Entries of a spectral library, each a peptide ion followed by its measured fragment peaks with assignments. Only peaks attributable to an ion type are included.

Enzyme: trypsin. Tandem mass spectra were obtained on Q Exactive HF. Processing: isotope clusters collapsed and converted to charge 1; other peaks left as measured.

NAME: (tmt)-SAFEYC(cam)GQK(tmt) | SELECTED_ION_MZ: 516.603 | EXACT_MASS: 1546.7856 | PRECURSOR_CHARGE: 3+
peak	m/z	I(rel)	label
1	120.081	22	immonium F
2	133.043	22	immonium C(cam)
3	136.076	72	immonium Y
4	230.170	68	intact tag
5	244.158	5	y2-NH3++
6	289.207	3	a1
7	317.202	14	b1
8	360.244	8	a2
9	376.276	100	y1
10	388.239	41	b2
11	487.308	13	y2-NH3
12	504.334	13	y2
13	507.313	15	a3
14	535.308	53	b3
15	544.330	10	y3-NH3
16	561.356	57	y3
17	636.355	27	a4
18	664.351	97	b4
19	704.360	3	y4-NH3
20	721.385	14	y4
21	799.419	5	a5
22	827.414	9	b5
END
Confidence: 0.99